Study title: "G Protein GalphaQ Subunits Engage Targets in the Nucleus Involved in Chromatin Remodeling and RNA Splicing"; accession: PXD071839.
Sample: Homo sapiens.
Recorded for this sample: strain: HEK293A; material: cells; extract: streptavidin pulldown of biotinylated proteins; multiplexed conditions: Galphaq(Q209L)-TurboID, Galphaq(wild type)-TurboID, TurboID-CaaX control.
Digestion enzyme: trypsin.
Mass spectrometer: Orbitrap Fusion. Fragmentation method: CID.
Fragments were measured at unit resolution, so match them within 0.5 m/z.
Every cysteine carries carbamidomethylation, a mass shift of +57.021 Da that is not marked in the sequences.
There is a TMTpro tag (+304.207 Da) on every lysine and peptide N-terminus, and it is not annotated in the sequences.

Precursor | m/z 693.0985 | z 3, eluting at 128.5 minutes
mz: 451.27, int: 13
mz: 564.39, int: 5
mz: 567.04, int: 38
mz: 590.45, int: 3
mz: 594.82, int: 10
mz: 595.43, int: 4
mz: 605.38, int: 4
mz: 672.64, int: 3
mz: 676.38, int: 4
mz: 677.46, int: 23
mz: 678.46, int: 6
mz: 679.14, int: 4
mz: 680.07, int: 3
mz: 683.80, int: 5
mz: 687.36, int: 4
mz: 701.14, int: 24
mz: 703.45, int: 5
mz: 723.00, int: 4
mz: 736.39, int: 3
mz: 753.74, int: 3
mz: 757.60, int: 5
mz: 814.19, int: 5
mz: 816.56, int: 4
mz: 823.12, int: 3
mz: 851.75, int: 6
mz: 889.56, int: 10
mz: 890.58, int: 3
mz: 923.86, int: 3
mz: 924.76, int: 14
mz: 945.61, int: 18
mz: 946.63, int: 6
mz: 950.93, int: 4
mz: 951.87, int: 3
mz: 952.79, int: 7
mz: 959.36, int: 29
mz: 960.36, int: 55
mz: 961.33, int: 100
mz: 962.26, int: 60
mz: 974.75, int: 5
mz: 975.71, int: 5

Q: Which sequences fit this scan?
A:
* ATLLLESRPDLLK - 99%

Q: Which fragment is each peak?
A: 451.27 is y1 | 564.39 is y2 | 677.46 is y3 | 889.56 is y5 | 567.04 is y7 2+ | 590.45 is b3 | 703.45 is b4 | 816.56 is b5 | 945.61 is b6 | 594.82 is b8 2+ | 701.14 is b10 2+ | 757.60 is b11 2+ | 678.46 is y3 M+1 | 890.58 is y5 M+1 | 946.63 is b6 M+1